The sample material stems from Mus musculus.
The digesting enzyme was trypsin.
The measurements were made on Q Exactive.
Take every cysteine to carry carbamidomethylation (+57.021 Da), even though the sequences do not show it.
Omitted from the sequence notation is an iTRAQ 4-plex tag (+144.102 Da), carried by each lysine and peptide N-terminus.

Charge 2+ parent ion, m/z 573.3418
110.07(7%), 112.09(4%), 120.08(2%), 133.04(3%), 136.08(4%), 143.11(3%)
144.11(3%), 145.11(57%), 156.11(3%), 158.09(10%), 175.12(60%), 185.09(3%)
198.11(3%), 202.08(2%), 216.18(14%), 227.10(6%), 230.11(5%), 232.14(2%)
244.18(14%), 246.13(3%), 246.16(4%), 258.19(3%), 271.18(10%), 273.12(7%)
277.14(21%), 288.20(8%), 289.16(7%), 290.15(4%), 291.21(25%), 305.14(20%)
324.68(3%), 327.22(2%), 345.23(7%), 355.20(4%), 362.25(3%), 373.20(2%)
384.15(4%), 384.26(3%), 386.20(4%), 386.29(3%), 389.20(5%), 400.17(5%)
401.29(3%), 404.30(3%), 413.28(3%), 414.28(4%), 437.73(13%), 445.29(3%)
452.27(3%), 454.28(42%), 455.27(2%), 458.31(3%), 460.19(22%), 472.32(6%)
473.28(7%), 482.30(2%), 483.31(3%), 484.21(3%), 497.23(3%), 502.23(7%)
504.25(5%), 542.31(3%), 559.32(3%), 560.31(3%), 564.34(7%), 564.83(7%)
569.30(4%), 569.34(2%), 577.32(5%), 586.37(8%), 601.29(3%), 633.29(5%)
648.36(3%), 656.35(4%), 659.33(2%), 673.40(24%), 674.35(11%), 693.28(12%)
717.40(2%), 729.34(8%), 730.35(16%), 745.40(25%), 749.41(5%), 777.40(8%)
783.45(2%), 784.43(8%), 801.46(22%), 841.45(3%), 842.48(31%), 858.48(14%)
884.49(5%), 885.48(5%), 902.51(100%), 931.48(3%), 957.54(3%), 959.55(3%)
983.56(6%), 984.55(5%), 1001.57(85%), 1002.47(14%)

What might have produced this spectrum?
VTQSNAILR
Certainty: almost certain

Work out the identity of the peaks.
- y1, 175.12
- y2, 288.20
- y3, 401.29
- y4, 472.32
- y5, 586.37
- y6, 673.40
- y7, 801.46
- y8, 902.51
- b1, 244.18
- b2, 345.23
- b3, 473.28
- b4, 560.31
- b6, 745.40
- b7, 858.48
- y1-17, 158.09
- y2-17, 271.18
- y3-17, 384.26
- y5-17, 569.34
- y7-18, 783.45
- y7-17, 784.43
- y8-18, 884.49
- y8-17, 885.48
- b2-18, 327.22
- b3-18, 455.27
- b4-18, 542.31
- b5-18, 656.35
- b7-17, 841.45
- a1, 216.18
- a3, 445.29
- a6, 717.40
- parent-18^2, 564.34
- parent-17^2, 564.83
- internal-SN, 202.08
- internal-TQ, 230.11
- internal-SNA, 273.12
- internal-SNAI, 386.20
- Imm-R-17, 112.09
- cleaved tag, 145.11

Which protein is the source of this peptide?
Glutathione S-transferase Mu 3 (Gstm3, P19639), residues 70 to 78 (shared; other genes: 1).

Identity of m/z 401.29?
The ion y3 accounts for m/z 401.29: the last 3 residues (ILR), charge 1+.

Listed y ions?
y1, y2, y3, y4, y5, y6, y7 and y8.

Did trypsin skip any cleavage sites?
The peptide contains none.